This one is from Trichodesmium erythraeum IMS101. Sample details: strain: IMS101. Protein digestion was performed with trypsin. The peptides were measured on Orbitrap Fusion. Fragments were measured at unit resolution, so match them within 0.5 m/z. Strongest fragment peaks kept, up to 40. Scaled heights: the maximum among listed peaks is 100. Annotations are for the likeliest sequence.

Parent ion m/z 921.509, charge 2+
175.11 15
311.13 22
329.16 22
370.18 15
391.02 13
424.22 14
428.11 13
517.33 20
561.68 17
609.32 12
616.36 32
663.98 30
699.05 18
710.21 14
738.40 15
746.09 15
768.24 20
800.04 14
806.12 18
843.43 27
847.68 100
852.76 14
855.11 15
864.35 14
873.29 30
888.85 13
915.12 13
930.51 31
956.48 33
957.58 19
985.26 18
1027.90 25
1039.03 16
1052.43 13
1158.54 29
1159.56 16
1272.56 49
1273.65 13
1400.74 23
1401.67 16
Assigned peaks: 175.11 (y1+ +R), 517.33 (y4+ +QTI), 616.36 (y5+ +V), 843.43 (y7+ +NL), 956.48 (y8+ +L), 1158.54 (y10+ +SD), 1272.56 (y11+ +N), 1400.74 (y12+ +Q), 329.16 (b3+ +ISQ), 311.13 (b3-H2O+), 424.22 (b4-H2O+), 957.58 (y8+ isotope), 1159.56 (y10+ isotope), 1273.65 (y11+ isotope), 1401.67 (y12+ isotope)
Leading candidate: ISQLQNSDLNLVQTIR
Certainty: 99%
Molecular formula: C78H136N24O27
Backbone bonds with an ion: 9 of 15
Source protein: Chromosomal replication initiator protein DnaA (dnaA, Q11AE3)
Protein positions: 429-444
Protein's organism: Trichodesmium erythraeum
Neutral mass: 1841.003 Da